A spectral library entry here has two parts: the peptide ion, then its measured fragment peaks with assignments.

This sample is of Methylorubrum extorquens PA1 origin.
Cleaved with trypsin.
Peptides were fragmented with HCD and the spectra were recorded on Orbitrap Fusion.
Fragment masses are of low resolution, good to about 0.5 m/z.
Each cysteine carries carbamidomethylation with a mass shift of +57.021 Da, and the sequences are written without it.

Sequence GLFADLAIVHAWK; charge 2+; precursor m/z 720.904
120.21 100 Imm-F
143.08 23 a2
147.15 12 y1
171.21 14 b2
175.14 13
183.18 12
191.22 13
201.12 14
211.10 14
249.12 13
273.16 18
276.05 10
318.13 35 b3
325.18 20
333.19 17 y2
334.16 28
361.26 11 a4
412.42 15
421.32 19
464.20 11
467.18 12
472.78 12
475.97 15
486.04 26
492.26 13
504.37 20 b5
532.38 12
541.23 29 y4
542.29 16
559.03 13
562.61 16 y10^2
572.75 14
577.33 11
589.26 17
592.01 20
603.37 11
636.02 20 y11^2
640.43 36 y5
643.50 15
650.67 11
672.02 12
691.19 12
711.66 17
714.60 14
753.52 49 y6
762.41 18
790.47 11
824.58 50 y7
827.22 15
829.41 10
842.18 11
843.34 24
844.07 12
900.53 18 b9
901.65 14
927.38 18
937.59 24 y8
938.58 12 y8 iso1
1003.83 14
1051.85 13
1052.65 39 y9
1053.73 25 y9 iso1
1123.80 40 y10
1124.67 24 y10 iso1
Match confidence: very high

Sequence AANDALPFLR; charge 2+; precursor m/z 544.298
115.18 13 a2
120.09 38 Imm-F
129.20 30
141.18 14
157.05 57 y1-18
173.20 13
175.19 12 y1
176.17 10
185.12 11
187.16 8
221.10 10
230.21 7
231.06 33
248.01 8
249.12 13
256.13 13
257.10 8
284.15 8
288.15 8 y2
294.13 9
301.04 15
302.01 11
312.20 14
314.82 8
319.08 9
329.20 19
339.18 9
344.29 14 a4
355.10 13 b4-17
357.35 11
372.12 16 b4
373.08 10
383.02 9
400.16 42
431.22 8
443.32 11 b5
454.26 11
467.86 9
471.35 64
486.27 14
502.33 7
504.39 9
513.95 7
532.33 100 y4
533.40 10 y4 iso1
541.36 17
570.37 9
584.42 65
585.67 7
599.00 12
603.31 13
645.47 24 y5
655.42 45
688.36 7
689.37 7
716.39 21 y6
725.37 8
726.49 36
759.35 8
830.63 9
831.47 9
832.55 7
839.63 16
931.64 11
Match confidence: very high

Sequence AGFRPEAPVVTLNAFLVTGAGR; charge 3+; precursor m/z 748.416
120.15 12 Imm-F
159.16 12
169.15 12
187.20 10
201.23 10
267.20 10
272.11 24
300.20 11
329.25 16
360.19 33 y4
412.52 10
413.62 35 b8^2
414.43 12
461.22 38 y5
463.71 25
513.36 20
532.15 10
542.49 10
554.35 69 b11-18^2
560.24 48 y6
561.32 25
563.46 26 b11^2
586.21 14
611.30 11
643.47 11
654.60 11
656.74 10
658.36 13 b6
673.48 36 y7
674.51 19 y7 iso1
677.36 10 b13^2
679.47 12
680.70 13
701.49 15
702.49 10
712.68 100 b14^2
713.58 18
727.28 12
729.31 26 b7
730.28 12 b7 iso1
743.08 31
772.45 12
777.49 14
786.53 10
814.00 25
814.70 18
820.64 41 y8
821.53 19 y8 iso1
822.61 10
859.41 11
864.27 14
867.41 16
876.45 10
891.45 25 y9
897.37 12
925.50 43 b9
926.60 24 b9 iso1
985.36 12
1005.66 42 y10
1006.67 19
1007.44 10
1024.66 21 b10
1025.71 14 b10 iso1
1107.72 13
Match confidence: very high

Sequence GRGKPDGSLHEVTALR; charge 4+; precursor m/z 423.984
110.27 25
123.16 27
129.26 15
130.13 9
136.10 18 b3^2
155.08 13
157.15 16 y1-18
158.00 14
175.09 61 y1
185.12 20
214.09 18 b2
237.71 12
258.17 12
267.01 42
267.93 11
271.11 13
288.13 49 y2
289.26 15
306.36 17 b6^2
312.05 19
326.48 30
335.92 42 b10^3
340.23 23
355.20 9
357.94 11
359.24 23 y3
363.89 10
368.39 10
369.23 24
378.94 39
395.68 10
396.99 12
399.28 43 b4
401.85 11
402.83 16
409.04 11
411.59 9
413.38 18 y7^2
415.37 11
416.38 31
417.34 17
419.15 63
419.81 10 precursor-18^4
420.54 48
421.16 14
427.17 10
434.85 64 b9^2
445.07 10
460.30 83 y4
461.11 14 y4 iso1
480.65 12
489.42 33
503.42 100 b10^2
542.47 11
558.30 9
559.37 49 y5
560.38 11 y5 iso1
568.14 24
661.42 18
670.41 11 y6-18
675.50 13
688.43 30 y6
689.54 13 y6 iso1
732.40 12
Match confidence: very high

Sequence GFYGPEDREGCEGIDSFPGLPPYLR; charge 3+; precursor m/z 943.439
120.19 9 Imm-F
136.13 17 Imm-Y
155.01 14
183.15 13
205.04 8 b2
267.86 9
288.21 13 y2
323.20 37 y5^2
355.60 8
415.15 7
456.70 32 y8^2
457.48 21
515.69 9
537.19 7
577.87 14
610.35 8
617.86 9
623.07 7
629.69 7
645.41 87 y5
646.44 21 y5 iso1
659.08 10
698.91 10
719.23 11
724.68 12
727.89 11 b13^2
740.14 19
761.96 9
767.98 8
770.77 16
784.20 15 b14^2
810.25 7
815.44 12 y7
817.45 12
830.42 11
842.43 9
844.67 8
852.66 7
867.34 8
885.34 17 b16^2
887.62 9
912.59 100 y8
913.53 44 y8 iso1
914.59 11
917.52 9
920.32 8
927.89 10
932.75 12
934.17 7
949.74 9
959.04 9 b17^2
983.63 7
992.05 7
1031.00 9
1059.50 20 y9
1060.84 8
1115.76 9
1146.83 12
1147.76 7
1202.24 14
1203.48 11
1231.51 8 y22^2
1300.15 10
1381.49 7
Match confidence: very high

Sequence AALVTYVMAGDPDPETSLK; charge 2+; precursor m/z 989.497
136.14 12 Imm-Y
147.22 14 y1
173.11 15
185.21 18
256.07 54 b3
257.06 17
263.12 20
310.20 11
314.28 11
327.30 20 a4
328.19 21
339.15 22
347.13 16 y3
355.19 14 b4
357.26 24
373.52 12
389.26 11
426.20 19
438.21 15 b5-18
440.98 11
448.23 17 y4
458.29 13
473.46 12
488.20 14
501.38 12 y9^2
502.19 31
503.40 14
510.37 14
520.29 13
549.09 20
576.81 15
601.30 44 b6-18
602.21 14 b6-18 iso1
619.33 50 b6
620.29 19 b6 iso1
637.08 13
639.27 16
647.20 12
657.41 16 y6-17
673.37 14
674.45 94 y6
675.44 36 y6 iso1
699.38 15
701.31 21
718.54 15 b7
720.49 14
733.67 13
740.48 11
750.14 15
775.53 12
886.56 100 y8
887.48 69 y8 iso1
905.53 16
1001.54 25 y9
1017.57 13
1058.50 74 y10
1059.49 35 y10 iso1
1060.36 16
1129.62 30 y11
1130.65 23 y11 iso1
1160.66 12
1179.60 28
1260.61 49 y12
1360.81 30
Match confidence: very high